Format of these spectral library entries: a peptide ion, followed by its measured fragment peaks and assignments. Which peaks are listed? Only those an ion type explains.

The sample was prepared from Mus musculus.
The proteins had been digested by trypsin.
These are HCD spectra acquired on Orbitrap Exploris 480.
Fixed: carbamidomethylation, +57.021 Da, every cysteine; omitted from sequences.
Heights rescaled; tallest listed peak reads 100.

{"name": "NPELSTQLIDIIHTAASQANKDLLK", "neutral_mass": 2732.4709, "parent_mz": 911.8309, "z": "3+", "mass_to_charge": [110.071, 129.102, 147.113, 184.108, 195.076, 199.107, 201.124, 212.103, 227.102, 230.113, 260.197, 317.146, 323.134, 324.118, 340.189, 341.145, 342.202, 373.280, 430.229, 437.202, 454.231, 698.885, 1016.575, 1087.611, 1097.114, 1140.644, 1158.651, 1259.696, 1396.749, 1509.823], "i": [55, 22, 11, 18, 39, 17, 14, 100, 29, 11, 13, 15, 15, 41, 12, 56, 16, 18, 21, 15, 13, 12, 15, 17, 11, 18, 20, 28, 26, 15], "assignment": ["H immonium", "y1-H2O", "y1", "a2", "b2-NH3", "internal PE-CO", "internal LS", "b2", "internal PE", "internal TQ", "y2", "internal STQ", "b3-H2O", "b3-NH3", "internal PEL", "b3", "internal LID", "y3", "internal LSTQ", "b4-NH3", "b4", "y13^2", "y9", "y10", "y20^2", "y21^2", "y11", "y12", "y13", "y14"]}
Match probability: 99%

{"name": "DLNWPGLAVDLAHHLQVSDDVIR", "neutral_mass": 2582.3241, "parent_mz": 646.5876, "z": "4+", "mass_to_charge": [110.071, 155.081, 159.091, 175.119, 201.123, 229.118, 242.150, 268.165, 339.203, 343.160, 387.272, 502.301, 553.297, 591.315, 659.843, 685.704, 695.366, 704.355, 751.909, 803.425, 809.419, 858.955, 882.444, 894.474, 914.466, 931.483, 951.015, 979.526, 1028.054, 1044.568, 1181.624, 1318.684], "i": [26, 22, 25, 16, 100, 26, 7, 15, 14, 15, 12, 10, 6, 13, 11, 13, 6, 16, 12, 14, 21, 18, 6, 24, 7, 20, 8, 20, 26, 22, 23, 8], "assignment": ["H immonium", "internal PG", "W immonium", "y1", "a2", "b2", "internal LQ", "internal PGL", "internal PGLA", "b3", "y3", "y4", "internal PGLAVD", "y10^2", "y11^2", "y19^3", "y12^2", "y6", "y13^2", "y7", "y14^2", "y15^2", "b16-NH3^2", "y16^2", "y8-NH3", "y8", "y17^2", "y18^2", "y19^2", "y9", "y10", "y11"]}
Match probability: 99%